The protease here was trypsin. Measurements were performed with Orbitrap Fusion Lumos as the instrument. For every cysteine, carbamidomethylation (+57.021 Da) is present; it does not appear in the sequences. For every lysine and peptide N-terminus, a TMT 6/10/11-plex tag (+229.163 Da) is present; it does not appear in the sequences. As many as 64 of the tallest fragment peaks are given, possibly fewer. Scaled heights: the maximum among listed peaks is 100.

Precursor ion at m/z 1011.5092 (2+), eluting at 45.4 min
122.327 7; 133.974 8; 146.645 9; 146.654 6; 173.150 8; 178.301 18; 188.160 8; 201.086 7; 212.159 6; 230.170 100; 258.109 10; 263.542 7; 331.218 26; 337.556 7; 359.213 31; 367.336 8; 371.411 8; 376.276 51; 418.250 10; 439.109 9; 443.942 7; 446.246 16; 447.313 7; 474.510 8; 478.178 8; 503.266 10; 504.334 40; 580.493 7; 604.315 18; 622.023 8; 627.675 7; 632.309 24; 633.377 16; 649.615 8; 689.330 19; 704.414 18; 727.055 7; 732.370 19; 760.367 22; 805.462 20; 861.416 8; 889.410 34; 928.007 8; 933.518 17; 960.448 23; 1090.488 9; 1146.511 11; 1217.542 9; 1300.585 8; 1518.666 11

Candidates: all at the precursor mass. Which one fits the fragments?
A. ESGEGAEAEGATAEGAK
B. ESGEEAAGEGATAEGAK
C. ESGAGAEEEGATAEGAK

Final answer: A, ESGEGAEAEGATAEGAK. In terms of matched b and y ions, the counts are 18 for A, 16 for B and 15 for C.

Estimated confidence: 0.99
Peak identities: 376.276 -> y1, 447.313 -> y2, 504.334 -> y3, 633.377 -> y4, 704.414 -> y5, 805.462 -> y6, 933.518 -> y8, 359.213 -> b1, 446.246 -> b2, 503.266 -> b3, 632.309 -> b4, 689.330 -> b5, 760.367 -> b6, 889.410 -> b7, 960.448 -> b8, 1146.511 -> b10, 1217.542 -> b11, 1518.666 -> b14, 1300.585 -> b12-H2O, 331.218 -> a1, 418.250 -> a2, 604.315 -> a4, 732.370 -> a6, 861.416 -> a7, 201.086 -> AE internal, 258.109 -> EGA internal, 230.170 -> tag ion